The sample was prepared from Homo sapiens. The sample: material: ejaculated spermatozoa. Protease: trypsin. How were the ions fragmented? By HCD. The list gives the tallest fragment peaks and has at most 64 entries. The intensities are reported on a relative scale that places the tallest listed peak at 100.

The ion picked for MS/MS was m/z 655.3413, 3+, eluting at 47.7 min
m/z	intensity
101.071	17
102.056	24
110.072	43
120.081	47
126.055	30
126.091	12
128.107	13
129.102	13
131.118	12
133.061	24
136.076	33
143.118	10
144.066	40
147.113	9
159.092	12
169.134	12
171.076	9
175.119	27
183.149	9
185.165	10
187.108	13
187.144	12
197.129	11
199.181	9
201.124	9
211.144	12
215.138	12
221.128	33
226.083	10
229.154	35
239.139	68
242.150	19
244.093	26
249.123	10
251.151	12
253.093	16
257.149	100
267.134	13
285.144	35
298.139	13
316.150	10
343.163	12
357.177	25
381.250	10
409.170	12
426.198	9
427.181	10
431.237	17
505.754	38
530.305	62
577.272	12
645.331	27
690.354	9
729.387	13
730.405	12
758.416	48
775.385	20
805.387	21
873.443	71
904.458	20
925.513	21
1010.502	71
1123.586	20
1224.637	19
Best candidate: (+42.01)-EIIQDVTLHDLDVANAR [high]
Modifications: acetylation on the N-terminus
Theoretical neutral mass: 1963.0011 Da
Taxon: Homo sapiens
Annotation: {"a(2)": 257.149, "y(8)": 873.443, "y(9)": 1010.502, "y(5)": 530.305, "y(7)": 758.416, "immonium H": 110.072, "a(1)": 144.066, "y(9)^2": 505.754, "b(2)": 285.144, "y(6)": 645.331, "y(1)": 175.119, "internal-QD": 244.093, "internal-IQD": 357.177, "immonium E": 102.056, "y(14)-17^2": 775.385, "y(10)": 1123.586, "y(11)": 1224.637, "internal-IQ": 242.150, "y(4)": 431.237, "immonium Q": 101.071, "internal-HD": 253.093, "internal-DVT-18": 298.139, "b(2)-18": 267.134, "internal-TL": 215.138, "internal-TL-28": 187.144, "internal-QDV": 343.163, "internal-LH": 251.151, "internal-TL-18": 197.129, "internal-DVT": 316.150, "internal-VT": 201.124}